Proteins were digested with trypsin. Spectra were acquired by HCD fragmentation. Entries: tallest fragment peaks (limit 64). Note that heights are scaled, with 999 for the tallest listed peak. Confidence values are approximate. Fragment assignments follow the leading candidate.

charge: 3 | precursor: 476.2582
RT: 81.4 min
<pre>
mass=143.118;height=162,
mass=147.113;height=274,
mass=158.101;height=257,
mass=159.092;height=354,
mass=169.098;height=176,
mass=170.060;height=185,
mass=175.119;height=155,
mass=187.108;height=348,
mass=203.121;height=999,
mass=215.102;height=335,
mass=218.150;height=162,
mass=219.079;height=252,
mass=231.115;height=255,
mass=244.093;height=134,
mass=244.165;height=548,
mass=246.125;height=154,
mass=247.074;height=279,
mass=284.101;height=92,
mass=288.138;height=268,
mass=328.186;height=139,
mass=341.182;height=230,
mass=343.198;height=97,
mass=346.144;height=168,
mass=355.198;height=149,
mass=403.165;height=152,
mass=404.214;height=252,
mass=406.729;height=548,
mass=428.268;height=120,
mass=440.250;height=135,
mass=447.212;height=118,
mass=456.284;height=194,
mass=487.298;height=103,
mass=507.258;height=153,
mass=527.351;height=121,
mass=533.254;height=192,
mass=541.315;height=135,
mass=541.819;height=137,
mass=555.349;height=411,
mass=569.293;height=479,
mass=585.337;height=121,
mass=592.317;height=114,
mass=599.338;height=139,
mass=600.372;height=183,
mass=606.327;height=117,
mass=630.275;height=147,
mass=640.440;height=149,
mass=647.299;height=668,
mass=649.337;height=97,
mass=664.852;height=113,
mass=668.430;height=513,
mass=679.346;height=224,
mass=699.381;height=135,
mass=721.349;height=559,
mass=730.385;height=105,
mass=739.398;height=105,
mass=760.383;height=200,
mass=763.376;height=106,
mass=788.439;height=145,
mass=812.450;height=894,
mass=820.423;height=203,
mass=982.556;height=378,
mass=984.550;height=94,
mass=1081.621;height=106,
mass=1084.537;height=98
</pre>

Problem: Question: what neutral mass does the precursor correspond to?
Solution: It comes to 1425.753 Da, via (m/z − 1.00728) × 3.

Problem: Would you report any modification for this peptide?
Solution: No reportable modification.

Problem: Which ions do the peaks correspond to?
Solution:
ion	m/z
y1 +K	147.113
y2 +P	244.165
y3 2+ +E	187.108
y5 +KV	600.372
y7 +PD	812.450
y7 2+	406.729
y9 +GL	982.556
y10 +V	1081.621
y10 2+	541.315
b2 +VD	215.102
b3 +M	346.144
y3-H2O	355.198
int(MVG)	288.138
int(PDK)	341.182
int(DKV)	343.198
int(DMVG)	403.165
int(PDKV)	440.250
int(PDKVE)	569.293
y10 2+ isotope	541.819

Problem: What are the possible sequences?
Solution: VDMVGLPDKVEPK
How sure: 99%
Close rivals: none

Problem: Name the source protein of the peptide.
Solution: Energy transducer TonB (B9G79_17410, A0A1Z3NCN1, Bdellovibrio bacteriovorus), residues 53 to 65 (not unique: other genes encoding it, 2).

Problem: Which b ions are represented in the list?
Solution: b2 and b3.

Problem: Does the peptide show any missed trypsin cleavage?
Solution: Yes, 1: after K9.